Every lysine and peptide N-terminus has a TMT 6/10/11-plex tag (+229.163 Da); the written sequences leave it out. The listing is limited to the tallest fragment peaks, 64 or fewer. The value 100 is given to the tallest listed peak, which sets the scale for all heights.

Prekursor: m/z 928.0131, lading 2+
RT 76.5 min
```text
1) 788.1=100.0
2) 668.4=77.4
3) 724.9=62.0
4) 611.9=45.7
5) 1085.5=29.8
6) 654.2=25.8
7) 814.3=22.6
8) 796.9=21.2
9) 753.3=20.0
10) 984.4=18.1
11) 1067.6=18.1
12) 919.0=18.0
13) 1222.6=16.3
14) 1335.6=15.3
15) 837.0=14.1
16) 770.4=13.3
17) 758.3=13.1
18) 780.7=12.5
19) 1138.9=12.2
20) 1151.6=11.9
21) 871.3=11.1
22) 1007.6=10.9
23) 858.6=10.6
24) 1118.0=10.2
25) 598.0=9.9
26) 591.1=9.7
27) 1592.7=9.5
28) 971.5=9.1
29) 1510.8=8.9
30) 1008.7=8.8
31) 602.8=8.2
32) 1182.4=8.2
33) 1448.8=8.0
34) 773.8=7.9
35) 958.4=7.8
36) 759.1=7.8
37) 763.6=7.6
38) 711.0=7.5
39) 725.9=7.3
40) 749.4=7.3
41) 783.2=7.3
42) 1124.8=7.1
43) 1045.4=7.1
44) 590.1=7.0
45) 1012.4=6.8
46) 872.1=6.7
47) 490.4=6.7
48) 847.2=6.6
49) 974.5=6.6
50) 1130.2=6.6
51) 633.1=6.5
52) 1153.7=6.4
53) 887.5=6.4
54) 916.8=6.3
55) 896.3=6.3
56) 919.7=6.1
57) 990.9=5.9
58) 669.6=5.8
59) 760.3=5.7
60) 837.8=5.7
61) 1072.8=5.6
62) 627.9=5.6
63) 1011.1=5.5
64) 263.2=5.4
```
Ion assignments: 263.2 (y2 +PF); 770.4 (y7); 1510.8 (y14); 814.3 (b5); 1085.5 (b8 +GLT); 1222.6 (b9 +H); 611.9 (b9²⁺); 1335.6 (b10 +L); 668.4 (b10²⁺); 1448.8 (b11 +I); 724.9 (b11²⁺); 1592.7 (b13 +GS); 796.9 (b13²⁺); 1067.6 (b8-H2O); 788.1 (b13-H2O²⁺); 871.3 (y8 or b6); 984.4 (y9 or b7); 919.0 (parent-H2O²⁺)
Sequences that fit:
1. DLENLGLTHLIGSPF	secure
Mods: only the fixed ones | Chemical formula: C82[13C]4H136N19[15N]O25 | Calculated mass: 1854.0090 Da | Mass error: +1.4 ppm | Backbone bonds with an ion: 7 of 14 | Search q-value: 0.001 | Protein: Nucleolar protein 10 (NOL10, Q9BSC4) | Position in protein: 380-394 | Species: Homo sapiens | Peptide ends: one end was not made by the enzyme | Order not shown by the fragments: L2-L5, G6-T8, G12-S13, P14-F15

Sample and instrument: The origin of the sample is Homo sapiens. The study maps the proximity interactomes of the five C9orf72 dipeptide repeat proteins (polyGA, polyGR, polyPR, polyPA, polyGP; 125 repeats) fused to BioID2 and overexpressed in HEK293T cells, compared with BioID2 alone. Biotinylated proteins were pulled down with streptavidin and quantified in triplicate by TMT multiplexing, and the polyGA–VCP interaction was followed up. The sample: strain: HEK293T; material: cells; extract: streptavidin pull-down of biotinylated proteins; mixed conditions: BioID2 alone, BioID2-polyGP, -polyGA, -polyPA, -polyGR, -polyPR, pools. Digestion enzyme: trypsin. Tandem mass spectra were obtained on Orbitrap Fusion Lumos by means of CID fragmentation. Fragments were measured at unit resolution, so match them within 0.5 m/z.